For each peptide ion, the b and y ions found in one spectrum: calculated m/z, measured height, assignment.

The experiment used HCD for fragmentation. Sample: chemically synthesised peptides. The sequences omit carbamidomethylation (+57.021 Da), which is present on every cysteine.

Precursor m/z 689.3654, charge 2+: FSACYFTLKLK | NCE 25
[147.113, 0.198] y1
[235.108, 0.321] b2
[260.197, 0.245] y2
[306.145, 0.074] b3
[388.292, 0.204] y3
[456.781, 0.006] y7++
[466.175, 0.141] b4
[501.376, 0.104] y4
[536.797, 0.269] y8++
[559.771, 0.007] b9++
[572.315, 1.000] y9++
[602.424, 0.231] y5
[615.831, 0.814] y10++
[629.239, 0.067] b5
[749.492, 0.426] y6
[776.307, 0.038] b6
[877.355, 0.019] b7
[912.555, 0.454] y7
[990.439, 0.051] b8
[1072.586, 0.380] y8
[1118.534, 0.035] b9
[1143.623, 0.341] y9
[1230.655, 0.102] y10
[1231.618, 0.166] b10

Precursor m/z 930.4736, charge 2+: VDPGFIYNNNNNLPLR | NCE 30
[175.119, 0.312] y1
[385.256, 0.724] y3
[498.340, 0.099] y4
[516.245, 0.227] b5
[629.329, 0.094] b6
[726.426, 0.084] y6
[823.426, 0.472] y14++
[840.469, 0.094] y7
[954.512, 0.211] y8
[1068.554, 0.485] y9
[1231.618, 1.000] y10
[1344.702, 0.309] y11

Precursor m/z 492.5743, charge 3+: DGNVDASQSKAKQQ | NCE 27
[147.076, 0.084] y1
[173.056, 0.072] b2
[287.099, 0.193] b3
[386.167, 0.058] b4
[452.746, 0.144] y8++
[488.265, 0.318] y9++
[545.778, 1.000] y10++
[595.312, 0.377] y11++
[652.334, 0.174] y12++
[680.844, 0.175] y13++

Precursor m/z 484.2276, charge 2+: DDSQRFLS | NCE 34
[106.050, 0.516] y1
[219.134, 0.209] y2
[231.061, 0.651] b2
[301.630, 0.191] b5++
[318.093, 0.046] b3
[369.201, 0.010] y6++
[375.164, 0.038] b6++
[431.706, 0.014] b7++
[522.303, 0.336] y4
[602.253, 0.774] b5
[650.362, 0.341] y5
[737.394, 1.000] y6
[749.321, 0.648] b6
[852.421, 0.056] y7
[862.405, 0.239] b7

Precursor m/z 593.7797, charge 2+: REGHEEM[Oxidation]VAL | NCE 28
[132.102, 0.023] y1
[203.139, 0.055] y2
[286.151, 0.009] b2
[302.207, 0.012] y3
[305.141, 0.012] b5++
[369.662, 0.114] b6++
[443.180, 1.000] b7++
[480.231, 0.052] b4
[492.714, 0.810] b8++
[528.232, 0.582] b9++
[578.285, 0.010] y5
[609.274, 0.052] b5
[738.317, 0.061] b6
[885.352, 0.097] b7
[984.420, 0.049] b8
[1055.458, 0.023] b9

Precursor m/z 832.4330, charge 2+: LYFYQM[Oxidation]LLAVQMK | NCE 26
[147.113, 0.215] y1
[277.155, 1.000] b2
[278.153, 0.400] y2
[406.212, 0.614] y3
[424.223, 0.507] b3
[505.280, 0.322] y4
[539.293, 0.134] y9++
[576.317, 0.625] y5
[620.825, 0.148] y10++
[689.401, 0.274] y6
[694.359, 0.242] y11++
[775.891, 0.094] y12++
[802.486, 0.201] y7
[949.521, 0.344] y8
[975.464, 0.113] b7
[1077.579, 0.328] y9
[1088.548, 0.096] b8
[1159.586, 0.089] b9
[1240.643, 0.321] y10
[1387.711, 0.185] y11

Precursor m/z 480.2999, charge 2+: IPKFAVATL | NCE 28
[132.102, 0.580] y1
[211.144, 0.123] b2
[233.150, 1.000] y2
[304.187, 0.075] y3
[339.239, 0.045] b3
[364.229, 0.046] b7++
[403.255, 0.017] y4
[414.753, 0.438] b8++
[423.758, 0.518] y8++
[486.307, 0.042] b4
[557.345, 0.113] b5
[621.361, 0.026] y6
[656.413, 0.356] b6
[727.450, 0.882] b7
[749.456, 0.171] y7
[828.498, 0.601] b8
[846.508, 0.738] y8

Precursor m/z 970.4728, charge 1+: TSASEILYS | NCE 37
[189.087, 0.960] b2
[260.124, 0.599] b3
[269.113, 0.338] y2
[347.156, 0.712] b4
[476.199, 1.000] b5
[589.283, 0.319] b6
[702.367, 0.027] b7

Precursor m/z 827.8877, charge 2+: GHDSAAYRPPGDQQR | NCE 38
[175.119, 0.490] y1
[195.088, 0.489] b2
[310.115, 0.265] b3
[397.147, 0.318] b4
[431.236, 1.000] y3
[468.184, 0.183] b5
[539.221, 0.273] b6
[673.334, 0.884] y12++
[702.284, 0.179] b7
[797.390, 0.665] y7
[858.385, 0.201] b8
[1224.539, 0.527] b12

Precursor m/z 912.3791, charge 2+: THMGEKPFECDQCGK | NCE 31
[204.134, 0.141] y2
[239.114, 1.000] b2
[364.165, 0.255] y3
[370.154, 0.561] b3
[427.176, 0.086] b4
[492.223, 0.196] y4
[556.218, 0.333] b5
[607.250, 0.064] y5
[634.774, 0.031] y10++
[666.771, 0.050] b11++
[684.313, 0.363] b6
[727.806, 0.030] y12++
[767.281, 0.187] y6
[793.326, 0.303] y13++
[810.816, 0.047] b13++
[839.326, 0.061] b14++
[861.855, 0.190] y14++
[896.324, 0.099] y7
[928.435, 0.058] b8
[1043.392, 0.058] y8
[1057.477, 0.086] b9
[1140.445, 0.991] y9
[1217.508, 0.033] b10
[1268.540, 0.240] y10
[1332.535, 0.173] b11
[1397.582, 0.049] y11
[1454.604, 0.370] y12
[1460.593, 0.110] b12
[1585.644, 0.308] y13
[1620.624, 0.049] b13

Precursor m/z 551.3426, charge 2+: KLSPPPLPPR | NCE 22
[175.119, 0.041] y1
[242.186, 0.410] b2
[272.172, 0.022] y2
[329.218, 0.529] b3
[338.711, 0.135] y6++
[369.224, 0.170] y3
[387.237, 0.901] y7++
[426.271, 0.059] b4
[430.753, 0.481] y8++
[487.295, 0.028] y9++
[579.361, 0.075] y5
[676.414, 0.295] y6
[733.461, 0.148] b7
[773.467, 0.856] y7
[860.499, 1.000] y8
[973.583, 0.431] y9

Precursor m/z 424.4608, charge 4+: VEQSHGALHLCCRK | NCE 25
[147.113, 0.012] y1
[229.118, 0.104] b2
[291.138, 0.011] b5++
[303.214, 0.004] y2
[312.141, 0.010] y4++
[319.648, 0.002] b6++
[320.495, 0.006] b9+++
[357.177, 0.014] b3
[368.683, 0.091] y5++
[372.192, 0.003] y9+++
[417.878, 0.089] y10+++
[437.213, 0.043] y6++
[444.209, 0.003] b4
[446.889, 0.102] y11+++
[463.245, 0.016] y3
[480.238, 0.017] b9++
[489.575, 0.243] y12+++
[493.755, 0.011] y7++
[529.273, 0.027] y8++
[532.589, 1.000] y13+++
[536.780, 0.008] b10++
[557.784, 0.223] y9++
[623.275, 0.086] y4
[626.314, 0.115] y10++
[669.830, 0.212] y11++
[709.326, 0.004] b7
[733.859, 0.004] y12++
[736.359, 0.070] y5
[822.410, 0.009] b8
[873.418, 0.008] y6
[1114.561, 0.005] y9